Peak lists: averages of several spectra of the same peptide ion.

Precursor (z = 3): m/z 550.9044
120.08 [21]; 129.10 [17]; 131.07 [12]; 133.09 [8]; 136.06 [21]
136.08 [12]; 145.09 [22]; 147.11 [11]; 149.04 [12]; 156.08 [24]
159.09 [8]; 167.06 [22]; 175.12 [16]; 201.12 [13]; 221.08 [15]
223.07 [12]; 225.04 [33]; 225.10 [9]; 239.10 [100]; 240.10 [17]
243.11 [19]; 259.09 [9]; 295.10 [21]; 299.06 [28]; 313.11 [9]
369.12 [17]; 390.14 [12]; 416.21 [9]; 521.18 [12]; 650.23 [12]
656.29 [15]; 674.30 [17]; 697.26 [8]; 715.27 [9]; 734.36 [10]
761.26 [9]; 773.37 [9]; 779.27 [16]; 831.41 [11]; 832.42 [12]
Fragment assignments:
  156.08 y1 +H
  243.11 y2 +S
  390.14 y3 +M[Oxidation]
  521.18 y4 +M
  650.23 y5 +E
  779.27 y6 +E
  416.21 b4
  674.30 b6 +EE
  773.37 b7 +V
  225.10 y2-H2O
  715.27 y6-CH4SO
  761.26 y6-H2O
  656.29 b6-H2O
What it could be:
* QLSSEEVVEEMM[Oxidation]SH (fairly confident)
* QLSSEEVVEEM[Oxidation]MSH (doubtful)
Molecular formula: C66H107N17O28S2
Bonds covered: 9 of 13
From protein: Metal-binding protein ZinT (zinT, P76344)
Location: 203-216
Species: Escherichia coli

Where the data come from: The sample derives from Escherichia coli. Which fragmentation method? HCD.